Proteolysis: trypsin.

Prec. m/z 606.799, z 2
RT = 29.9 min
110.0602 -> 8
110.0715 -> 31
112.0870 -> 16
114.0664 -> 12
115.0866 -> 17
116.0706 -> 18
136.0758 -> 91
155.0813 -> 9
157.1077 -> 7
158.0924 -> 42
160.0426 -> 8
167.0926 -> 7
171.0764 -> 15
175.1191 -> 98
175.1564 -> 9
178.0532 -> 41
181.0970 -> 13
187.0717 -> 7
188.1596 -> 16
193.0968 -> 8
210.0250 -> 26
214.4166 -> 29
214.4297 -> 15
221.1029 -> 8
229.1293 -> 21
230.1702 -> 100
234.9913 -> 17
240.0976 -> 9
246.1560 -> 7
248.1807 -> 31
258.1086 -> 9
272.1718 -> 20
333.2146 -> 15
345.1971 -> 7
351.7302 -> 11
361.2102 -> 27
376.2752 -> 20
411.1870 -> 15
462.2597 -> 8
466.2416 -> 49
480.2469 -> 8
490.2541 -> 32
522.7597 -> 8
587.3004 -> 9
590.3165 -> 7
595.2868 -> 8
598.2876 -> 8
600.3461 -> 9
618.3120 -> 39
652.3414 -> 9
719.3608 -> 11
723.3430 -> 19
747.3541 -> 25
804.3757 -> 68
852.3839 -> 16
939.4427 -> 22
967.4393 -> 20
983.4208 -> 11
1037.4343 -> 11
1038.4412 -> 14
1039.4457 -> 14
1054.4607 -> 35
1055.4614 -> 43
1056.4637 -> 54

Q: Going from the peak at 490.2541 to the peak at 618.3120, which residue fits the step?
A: A gap of 128.0579 fits glutamine (Q), residue mass 128.0586.

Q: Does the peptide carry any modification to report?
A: Yes, modified as follows: a TMT 6/10/11-plex tag on the N-terminus.

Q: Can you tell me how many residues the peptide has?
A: Length: 8 residues.

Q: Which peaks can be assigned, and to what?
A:
230.1702 whole tag
175.1191 y1+
136.0758 Imm-Y
804.3757 b5+
466.2416 y4+
158.0924 y1-NH3+
618.3120 b3+
490.2541 b2+
361.2102 b1+
747.3541 b4+
939.4427 a6+
229.1293 y2-NH3+
967.4393 b6+
723.3430 y6+
112.0870 Imm-R-NH3
852.3839 y7+
333.2146 a1+
719.3608 a4+
258.1086 int EQ
240.0976 int EQ-H2O
595.2868 y5+
598.2876 precursor-NH3++
462.2597 a2+
246.1560 y2+
187.0717 int EG
590.3165 a3+
157.1077 y1-H2O+

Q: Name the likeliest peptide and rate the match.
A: [TMT6plex]-MEQEGYAR
Estimated probability: 0.99

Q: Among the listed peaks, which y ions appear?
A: y1, y2, y4, y5, y6 and y7.

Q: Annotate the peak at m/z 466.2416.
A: At m/z 466.2416: y4+, corresponding to the last 4 residues (GYAR), charge 1+.

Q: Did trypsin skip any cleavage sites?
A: Count: 0.

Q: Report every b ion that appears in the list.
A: b1, b2, b3, b4, b5 and b6.